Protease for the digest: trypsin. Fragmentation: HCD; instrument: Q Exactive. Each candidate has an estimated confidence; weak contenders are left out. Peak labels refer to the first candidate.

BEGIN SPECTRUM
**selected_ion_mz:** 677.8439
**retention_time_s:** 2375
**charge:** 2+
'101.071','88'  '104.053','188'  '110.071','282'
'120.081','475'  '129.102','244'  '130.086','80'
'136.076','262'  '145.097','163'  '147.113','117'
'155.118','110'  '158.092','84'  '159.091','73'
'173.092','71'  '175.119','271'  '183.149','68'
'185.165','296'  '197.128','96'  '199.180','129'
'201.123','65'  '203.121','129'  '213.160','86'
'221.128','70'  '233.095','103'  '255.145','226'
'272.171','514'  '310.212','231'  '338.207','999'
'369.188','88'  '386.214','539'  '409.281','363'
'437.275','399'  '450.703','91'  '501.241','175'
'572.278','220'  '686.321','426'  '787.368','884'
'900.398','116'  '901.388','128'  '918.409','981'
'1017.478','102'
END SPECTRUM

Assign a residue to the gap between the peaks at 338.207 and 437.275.
Measured gap 99.068 versus residue mass 99.068: a match to valine (V).

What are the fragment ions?
175.119 [y1+ +R], 272.171 [y2+ +P], 386.214 [y3+ +N], 501.241 [y4+ +D], 572.278 [y5+ +A], 686.321 [y6+ +N], 787.368 [y7+ +T], 918.409 [y8+ +M], 1017.478 [y9+ +V], 338.207 [b3+ +(pyro)-QLL], 437.275 [b4+ +V], 158.092 [y1-NH3+], 255.145 [y2-NH3+], 369.188 [y3-NH3+], 900.398 [y8-H2O+], 901.388 [y8-NH3+], 450.703 [y8-H2O++], 197.128 [a2+], 310.212 [a3+], 409.281 [a4+], 185.165 [int LV-CO], 213.160 [int LV], 233.095 [int MT], 101.071 [imm Q], 104.053 [imm M]

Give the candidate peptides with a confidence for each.
(pyro)-QLLVMTNADNPR (confidence 99%)

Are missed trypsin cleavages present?
There are none.

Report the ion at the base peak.
m/z 338.207: b3+, the first 3 residues (QLL), charge 1+.

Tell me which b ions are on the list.
b3 and b4.

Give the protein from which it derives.
Pyruvate, phosphate dikinase (GKD85_04120, A0A3R6D8P8, Faecalibacterium prausnitzii), residues 545 to 556; number of other genes with the same peptide: 21.